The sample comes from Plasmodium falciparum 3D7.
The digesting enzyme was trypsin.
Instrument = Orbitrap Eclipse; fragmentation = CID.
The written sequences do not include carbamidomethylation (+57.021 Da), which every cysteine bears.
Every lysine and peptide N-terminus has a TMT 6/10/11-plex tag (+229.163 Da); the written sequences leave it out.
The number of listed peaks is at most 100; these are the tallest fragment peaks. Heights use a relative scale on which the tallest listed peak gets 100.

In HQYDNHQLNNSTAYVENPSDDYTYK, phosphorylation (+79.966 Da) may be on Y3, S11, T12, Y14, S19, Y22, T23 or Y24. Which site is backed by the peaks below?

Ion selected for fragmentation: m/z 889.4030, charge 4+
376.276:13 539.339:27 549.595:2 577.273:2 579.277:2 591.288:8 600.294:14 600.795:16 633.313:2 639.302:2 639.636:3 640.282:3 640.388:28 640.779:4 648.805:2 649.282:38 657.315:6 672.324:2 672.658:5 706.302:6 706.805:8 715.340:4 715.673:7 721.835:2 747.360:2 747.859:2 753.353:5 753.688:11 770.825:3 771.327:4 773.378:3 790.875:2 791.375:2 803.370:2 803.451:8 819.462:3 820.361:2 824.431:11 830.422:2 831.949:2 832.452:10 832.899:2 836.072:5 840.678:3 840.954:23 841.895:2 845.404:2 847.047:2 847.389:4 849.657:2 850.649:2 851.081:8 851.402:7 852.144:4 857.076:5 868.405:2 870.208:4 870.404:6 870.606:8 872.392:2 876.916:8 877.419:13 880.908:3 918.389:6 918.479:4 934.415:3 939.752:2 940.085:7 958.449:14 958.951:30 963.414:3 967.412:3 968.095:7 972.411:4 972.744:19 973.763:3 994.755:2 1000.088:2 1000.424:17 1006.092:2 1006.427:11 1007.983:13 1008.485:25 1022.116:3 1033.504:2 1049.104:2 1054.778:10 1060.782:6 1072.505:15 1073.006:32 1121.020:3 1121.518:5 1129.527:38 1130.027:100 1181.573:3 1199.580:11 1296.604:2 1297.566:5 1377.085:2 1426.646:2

The site is S19, that is, HQYDNHQLNNSTAYVENPS(ph)DDYTYK. On the basis of y4 at 803.451, y5 at 918.479 and y6 at 1033.504, the site that fits is S19, not Y22. Ion(s) y3 at 640.388, y4 at 803.451 and y5 at 918.479: match for S19, no match for T23. Judged by y8++ at 649.282, b16++ at 1072.505 and b17++ at 1129.527, the fit is to S19 and not to Y14.

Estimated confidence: 0.99
Matched peaks: 376.276 y1; 539.339 y2; 640.388 y3; 803.451 y4; 918.479 y5; 1033.504 y6; 1297.566 y8; 649.282 y8++; 706.302 y9++; 770.825 y10++; 820.361 y11++; 773.378 b4; 633.313 b8++; 747.360 b10++; 790.875 b11++; 876.916 b13++; 958.449 b14++; 639.302 b14+++; 1007.983 b15++; 672.324 b15+++; 1072.505 b16++; 715.340 b16+++; 1129.527 b17++; 753.353 b17+++; 972.411 b22+++; 1006.092 b23+++; 1199.580 y8-H3PO4; 600.294 y8-H3PO4++; 640.282 y8-H2O++; 657.315 y9-H3PO4++; 721.835 y10-H3PO4++; 868.405 b13-NH3++; 1121.020 b17-NH3++; 600.795 y8-H3PO4++ iso1; 639.636 b14+++ iso1; 640.779 y8-H2O++ iso1; 672.658 b15+++ iso1; 706.805 y9++ iso1; 715.673 b16+++ iso1; 747.859 b10++ iso1; 753.688 b17+++ iso1; 771.327 y10++ iso1; 791.375 b11++ iso1; 877.419 b13++ iso1; 958.951 b14++ iso1; 1008.485 b15++ iso1; 1073.006 b16++ iso1; 1121.518 b17-NH3++ iso1; 1130.027 b17++ iso1